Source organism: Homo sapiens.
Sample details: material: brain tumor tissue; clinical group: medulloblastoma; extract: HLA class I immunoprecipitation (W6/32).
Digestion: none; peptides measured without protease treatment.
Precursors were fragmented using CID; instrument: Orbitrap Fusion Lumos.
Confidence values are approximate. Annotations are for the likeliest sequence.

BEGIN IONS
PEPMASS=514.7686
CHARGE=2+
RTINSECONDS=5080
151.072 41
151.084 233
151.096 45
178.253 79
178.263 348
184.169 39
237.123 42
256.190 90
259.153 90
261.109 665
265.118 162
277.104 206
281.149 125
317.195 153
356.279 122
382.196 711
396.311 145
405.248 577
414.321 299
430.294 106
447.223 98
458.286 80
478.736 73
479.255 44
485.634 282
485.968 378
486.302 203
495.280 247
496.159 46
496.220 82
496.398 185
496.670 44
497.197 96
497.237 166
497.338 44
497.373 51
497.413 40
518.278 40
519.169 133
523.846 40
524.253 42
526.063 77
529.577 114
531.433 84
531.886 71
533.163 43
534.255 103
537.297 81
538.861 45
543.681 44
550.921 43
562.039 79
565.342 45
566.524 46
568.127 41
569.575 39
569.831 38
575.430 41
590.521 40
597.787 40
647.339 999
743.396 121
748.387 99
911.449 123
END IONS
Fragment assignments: y2+ 281.149 | y3+ 382.196 | y4+ 495.280 | b5+ 534.255 | b6+ 647.339 | y6+ 743.396 | b7+ 748.387 | b8+ 911.449
Peptide call: DAVTFITYV
Assignment confidence: 99%
Modified residues: none; Elemental formula: C49H73N9O15; Monoisotopic mass: 1027.5226 Da; Intensity explained: 28%; Bonds covered: 5 of 8; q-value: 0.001; Precursor neutral mass: 1027.523 Da; Stretches of unproven order: D1-V3, T4-F5